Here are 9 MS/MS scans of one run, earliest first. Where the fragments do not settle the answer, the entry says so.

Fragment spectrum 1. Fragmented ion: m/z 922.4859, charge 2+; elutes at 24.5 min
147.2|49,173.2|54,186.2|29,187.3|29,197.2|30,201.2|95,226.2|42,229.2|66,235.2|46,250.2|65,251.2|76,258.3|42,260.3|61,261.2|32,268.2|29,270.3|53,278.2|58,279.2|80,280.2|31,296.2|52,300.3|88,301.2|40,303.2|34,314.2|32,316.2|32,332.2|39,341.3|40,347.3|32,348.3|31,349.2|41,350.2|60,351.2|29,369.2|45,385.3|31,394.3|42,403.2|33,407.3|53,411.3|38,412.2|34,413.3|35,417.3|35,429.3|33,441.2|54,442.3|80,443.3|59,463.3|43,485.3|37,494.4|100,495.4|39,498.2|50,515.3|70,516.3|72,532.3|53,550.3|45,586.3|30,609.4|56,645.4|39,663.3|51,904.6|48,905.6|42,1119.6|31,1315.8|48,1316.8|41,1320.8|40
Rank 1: TVSVAAPVVSSTETPAAEK (prob. 85%)
Modifications: none; Theoretical neutral mass: 1842.9575 Da; Source protein: 60S acidic ribosomal protein P0 (LOC550711, A0A7M7R7K5); Species: Apis mellifera
Identified fragments:
147.2 → y1
347.3 → y3
515.3 → y5
1119.6 → y11
1315.8 → y13
201.2 → b2
270.3 → b3-H2O
369.2 → b4-H2O
173.2 → a2
260.3 → a3
1316.8 → y13 isotope

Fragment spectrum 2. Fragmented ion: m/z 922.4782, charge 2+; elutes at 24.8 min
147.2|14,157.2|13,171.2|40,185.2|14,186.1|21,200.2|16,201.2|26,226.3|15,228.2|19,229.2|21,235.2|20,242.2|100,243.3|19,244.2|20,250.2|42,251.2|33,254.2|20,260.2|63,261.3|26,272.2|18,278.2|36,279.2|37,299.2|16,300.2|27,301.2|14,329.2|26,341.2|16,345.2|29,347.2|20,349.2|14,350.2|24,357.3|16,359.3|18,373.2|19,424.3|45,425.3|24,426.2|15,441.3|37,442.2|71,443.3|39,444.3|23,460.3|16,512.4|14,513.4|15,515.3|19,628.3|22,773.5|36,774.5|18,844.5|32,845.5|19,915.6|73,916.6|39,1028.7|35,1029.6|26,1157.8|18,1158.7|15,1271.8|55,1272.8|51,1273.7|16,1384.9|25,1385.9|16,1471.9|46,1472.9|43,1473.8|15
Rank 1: TSAISINEIAAGSNRPDK (prob. 99%)
Modifications: none; Theoretical neutral mass: 1842.9436 Da; Source protein: Trifunctional enzyme subunit alpha, mitochondrial (410325, A0A7M7R7K7); Species: Apis mellifera
Identified fragments:
147.2 → y1
359.3 → y3
515.3 → y4
773.5 → y7
844.5 → y8
915.6 → y9
1028.7 → y10
1157.8 → y11
1271.8 → y12
1384.9 → y13
1471.9 → y14
260.2 → b3
373.2 → b4
460.3 → b5
244.2 → y2-H2O
341.2 → y3-H2O
171.2 → b2-H2O
242.2 → b3-H2O
442.2 → b5-H2O
345.2 → a4
774.5 → y7 isotope
845.5 → y8 isotope
916.6 → y9 isotope
1029.6 → y10 isotope
1158.7 → y11 isotope
1272.8 → y12 isotope
1385.9 → y13 isotope
1472.9 → y14 isotope

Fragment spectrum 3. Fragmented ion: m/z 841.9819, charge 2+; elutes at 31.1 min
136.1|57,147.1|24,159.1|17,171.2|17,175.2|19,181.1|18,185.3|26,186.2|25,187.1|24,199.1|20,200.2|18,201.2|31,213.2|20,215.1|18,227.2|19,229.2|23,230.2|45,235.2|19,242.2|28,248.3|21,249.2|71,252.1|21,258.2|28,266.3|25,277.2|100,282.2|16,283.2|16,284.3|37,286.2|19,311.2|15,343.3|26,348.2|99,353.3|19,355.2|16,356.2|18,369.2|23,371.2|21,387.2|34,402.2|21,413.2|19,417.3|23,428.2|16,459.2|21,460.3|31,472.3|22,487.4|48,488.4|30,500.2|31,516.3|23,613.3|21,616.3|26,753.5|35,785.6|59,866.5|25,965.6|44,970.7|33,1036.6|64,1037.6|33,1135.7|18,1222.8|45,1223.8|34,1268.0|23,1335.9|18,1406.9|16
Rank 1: LYALSVAVIHRPDTK (prob. 99%)
Modifications: none; Theoretical neutral mass: 1681.9515 Da; Source protein: Hexamerin 70b (Hex70b, Q6J4Q1); Species: Apis mellifera
Identified fragments:
147.1 → y1
248.3 → y2
460.3 → y4
616.3 → y5
753.5 → y6
866.5 → y7
965.6 → y8
1036.6 → y9
1135.7 → y10
1222.8 → y11
1335.9 → y12
1406.9 → y13
785.6 → y14^2
277.2 → b2
348.2 → b3
230.2 → y2-H2O
249.2 → a2
136.1 → imm. Y
1037.6 → y9 isotope

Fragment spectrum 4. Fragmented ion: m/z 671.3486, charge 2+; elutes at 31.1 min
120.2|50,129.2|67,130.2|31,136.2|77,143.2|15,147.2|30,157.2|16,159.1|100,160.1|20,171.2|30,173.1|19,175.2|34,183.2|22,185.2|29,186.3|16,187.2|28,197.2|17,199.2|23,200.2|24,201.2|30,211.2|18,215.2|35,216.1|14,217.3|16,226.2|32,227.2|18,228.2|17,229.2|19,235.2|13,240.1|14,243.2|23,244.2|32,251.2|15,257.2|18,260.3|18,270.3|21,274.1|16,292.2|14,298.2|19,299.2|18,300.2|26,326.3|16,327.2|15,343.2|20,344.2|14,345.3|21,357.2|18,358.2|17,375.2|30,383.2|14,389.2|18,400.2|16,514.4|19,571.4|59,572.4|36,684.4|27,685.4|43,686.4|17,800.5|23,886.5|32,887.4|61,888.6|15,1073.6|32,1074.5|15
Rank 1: LGVWSDIGGGGPAR (prob. 99%)
Modifications: none; Theoretical neutral mass: 1340.6837 Da; Source protein: Protein transport protein Sec61 subunit alpha (LOC725571, A0A7M7GU49); Species: Apis mellifera
Identified fragments:
175.2 → y1
343.2 → y3
400.2 → y4
514.4 → y6
571.4 → y7
684.4 → y8
886.5 → y10
171.2 → b2
270.3 → b3
157.2 → y1-H2O
229.2 → y2-NH3
326.3 → y3-NH3
383.2 → y4-NH3
143.2 → a2
800.5 → a8
159.1 → imm. W

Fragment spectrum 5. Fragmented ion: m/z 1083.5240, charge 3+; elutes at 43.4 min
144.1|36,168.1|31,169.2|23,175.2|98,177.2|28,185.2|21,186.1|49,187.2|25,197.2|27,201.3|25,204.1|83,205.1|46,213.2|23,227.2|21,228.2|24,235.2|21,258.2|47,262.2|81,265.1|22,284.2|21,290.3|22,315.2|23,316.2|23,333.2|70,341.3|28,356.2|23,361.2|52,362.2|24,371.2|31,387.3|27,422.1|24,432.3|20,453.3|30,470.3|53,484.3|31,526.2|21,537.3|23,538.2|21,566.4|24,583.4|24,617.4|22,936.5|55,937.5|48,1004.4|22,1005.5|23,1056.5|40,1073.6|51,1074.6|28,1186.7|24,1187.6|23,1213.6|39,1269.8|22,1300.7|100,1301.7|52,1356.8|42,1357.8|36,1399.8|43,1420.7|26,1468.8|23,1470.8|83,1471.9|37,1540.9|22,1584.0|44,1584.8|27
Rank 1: GFGVVEYDHPVESVQAISM[+15.9949]LHNQQLYDR selected as M+1 (prob. 90%)
Modifications: oxidation on M19; Theoretical neutral mass: 3246.5404 Da; Source protein: Heterogeneous nuclear ribonucleoprotein M isoform X1 (LOC411969, A0A7M7GYP7); Species: Apis mellifera
Identified fragments:
175.2 → y1
290.3 → y2
453.3 → y3
227.2 → y3^2
566.4 → y4
936.5 → y7
1073.6 → y8
537.3 → y8^2
1186.7 → y9
1420.7 → y11
262.2 → b3
361.2 → b4
1004.4 → b9
1213.6 → b22^2
1056.5 → y8-NH3
1470.8 → b26-H2O^2
177.2 → a2
432.3 → a5
1074.6 → y8 isotope

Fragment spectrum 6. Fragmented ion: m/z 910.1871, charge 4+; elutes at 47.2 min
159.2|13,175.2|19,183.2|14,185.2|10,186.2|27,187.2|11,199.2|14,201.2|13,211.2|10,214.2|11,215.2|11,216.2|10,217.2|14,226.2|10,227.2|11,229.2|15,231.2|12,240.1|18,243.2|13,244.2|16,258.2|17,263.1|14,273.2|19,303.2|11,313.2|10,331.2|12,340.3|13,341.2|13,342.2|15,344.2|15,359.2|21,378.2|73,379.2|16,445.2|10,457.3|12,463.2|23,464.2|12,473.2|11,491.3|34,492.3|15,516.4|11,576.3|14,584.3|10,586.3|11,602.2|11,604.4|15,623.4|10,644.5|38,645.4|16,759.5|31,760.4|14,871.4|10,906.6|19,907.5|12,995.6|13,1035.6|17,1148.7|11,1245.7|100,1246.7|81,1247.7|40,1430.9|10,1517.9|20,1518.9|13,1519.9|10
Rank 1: FDDLIEQTNESENLTEQISGKPLEFDQNVQR selected as M+1 (prob. 70%); alternatively FDDLIEQTNESENLTEQ[+0.9840]ISGKPLEFDQNVQR (prob. 5%); alternatively FDDLIEQTNESEN[+0.9840]LTEQISGKPLEFDQNVQR (prob. 5%); alternatively FDDLIEQTN[+0.9840]ESENLTEQISGKPLEFDQNVQR (prob. 5%)
Identified fragments under the best match:
175.2 → y1
303.2 → y2
516.4 → y4
644.5 → y5
759.5 → y6
906.6 → y7
1035.6 → y8
1148.7 → y9
1245.7 → y10
623.4 → y10^2
1430.9 → y12
1517.9 → y13
263.1 → b2
378.2 → b3
491.3 → b4
604.4 → b5
586.3 → b5-H2O
379.2 → b3 isotope
492.3 → b4 isotope
645.4 → y5 isotope
760.4 → y6 isotope
907.5 → y7 isotope
1246.7 → y10 isotope
1518.9 → y13 isotope

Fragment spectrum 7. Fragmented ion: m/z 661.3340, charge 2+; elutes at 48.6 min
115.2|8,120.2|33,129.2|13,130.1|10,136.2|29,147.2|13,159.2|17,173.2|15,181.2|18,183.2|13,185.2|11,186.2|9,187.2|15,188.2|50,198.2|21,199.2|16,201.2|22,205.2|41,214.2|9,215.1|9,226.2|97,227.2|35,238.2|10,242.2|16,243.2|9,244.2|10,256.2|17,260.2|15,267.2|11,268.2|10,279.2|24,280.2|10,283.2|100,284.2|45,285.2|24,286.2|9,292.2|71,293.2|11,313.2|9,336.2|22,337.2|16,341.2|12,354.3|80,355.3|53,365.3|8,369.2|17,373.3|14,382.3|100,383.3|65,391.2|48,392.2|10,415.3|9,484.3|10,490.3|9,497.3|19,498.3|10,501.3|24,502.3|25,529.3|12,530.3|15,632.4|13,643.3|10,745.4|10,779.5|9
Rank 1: YQVVPSALQMW (prob. 80%)
Identified fragments:
205.2 → y1
336.2 → y2
292.2 → b2
391.2 → b3
490.3 → b4
745.4 → b7
187.2 → y1-H2O
373.3 → b3-H2O
159.2 → imm. W
392.2 → b3 isotope

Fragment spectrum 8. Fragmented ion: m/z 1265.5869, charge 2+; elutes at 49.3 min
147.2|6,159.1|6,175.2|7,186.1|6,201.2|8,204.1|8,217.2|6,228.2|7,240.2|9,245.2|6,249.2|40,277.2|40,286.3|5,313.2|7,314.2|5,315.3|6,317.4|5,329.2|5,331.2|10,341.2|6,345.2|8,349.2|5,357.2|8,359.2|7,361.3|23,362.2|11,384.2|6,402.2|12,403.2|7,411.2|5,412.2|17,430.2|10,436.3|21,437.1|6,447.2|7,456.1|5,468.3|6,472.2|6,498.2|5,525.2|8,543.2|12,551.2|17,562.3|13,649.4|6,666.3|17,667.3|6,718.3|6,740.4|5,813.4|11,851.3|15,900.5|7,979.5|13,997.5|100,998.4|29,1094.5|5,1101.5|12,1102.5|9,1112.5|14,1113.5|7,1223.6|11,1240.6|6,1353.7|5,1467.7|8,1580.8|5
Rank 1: LYLSGN[+0.9840]GLMLNIQDPSFDDSSDK (prob. 90%)
Modifications: deamidation on N6; Theoretical neutral mass: 2529.1581 Da; Source protein: Prohibitin-2 (551944, A0A7M7RB08); Species: Apis mellifera
Identified fragments:
147.2 → y1
349.2 → y3
436.3 → y4
551.2 → y5
666.3 → y6
813.4 → y7
900.5 → y8
997.5 → y9
1112.5 → y10
1240.6 → y11
1353.7 → y12
1467.7 → y13
1580.8 → y14
277.2 → b2
649.4 → b6
245.2 → y2-NH3
331.2 → y3-H2O
979.5 → y9-H2O
1094.5 → y10-H2O
1223.6 → y11-NH3
249.2 → a2
437.1 → y4 isotope
667.3 → y6 isotope
998.4 → y9 isotope
1113.5 → y10 isotope

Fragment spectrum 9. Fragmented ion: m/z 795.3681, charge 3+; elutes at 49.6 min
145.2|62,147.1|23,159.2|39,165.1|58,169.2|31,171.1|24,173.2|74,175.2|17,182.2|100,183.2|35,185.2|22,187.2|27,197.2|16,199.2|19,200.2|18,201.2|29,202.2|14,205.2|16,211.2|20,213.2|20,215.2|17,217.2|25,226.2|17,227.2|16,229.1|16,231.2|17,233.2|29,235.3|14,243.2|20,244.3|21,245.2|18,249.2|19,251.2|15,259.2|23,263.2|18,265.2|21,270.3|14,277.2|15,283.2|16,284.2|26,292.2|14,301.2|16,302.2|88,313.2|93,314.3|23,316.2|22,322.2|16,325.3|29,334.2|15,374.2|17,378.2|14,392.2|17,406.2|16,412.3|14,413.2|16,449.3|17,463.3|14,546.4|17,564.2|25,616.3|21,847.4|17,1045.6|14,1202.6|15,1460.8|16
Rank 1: TAEFDWNKPINSGFYSTIMY (prob. 90%)
Modifications: none; Theoretical neutral mass: 2383.0831 Da; Source protein: Hexamerin 70c (Hex70c, A0A8U1C2Y4); Species: Apis mellifera
Identified fragments:
182.2 → y1
313.2 → y2
173.2 → b2
302.2 → b3
449.3 → b4
564.2 → b5
1202.6 → b10
1460.8 → b13
165.1 → y1-NH3
284.2 → b3-H2O
546.4 → b5-H2O
847.4 → b7-NH3
145.2 → a2
159.2 → imm. W

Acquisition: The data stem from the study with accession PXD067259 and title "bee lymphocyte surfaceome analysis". Species sampled: Apis mellifera. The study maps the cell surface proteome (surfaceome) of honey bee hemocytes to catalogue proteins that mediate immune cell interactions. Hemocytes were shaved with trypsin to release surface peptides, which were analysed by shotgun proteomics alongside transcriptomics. Recorded for this sample: material: hemocytes; extract: cell-surface tryptic shaving peptides. enzyme=trypsin. MS instrument: Orbitrap Exploris 240 | fragmentation: HCD. Fragment m/z values are accurate only to about 0.5.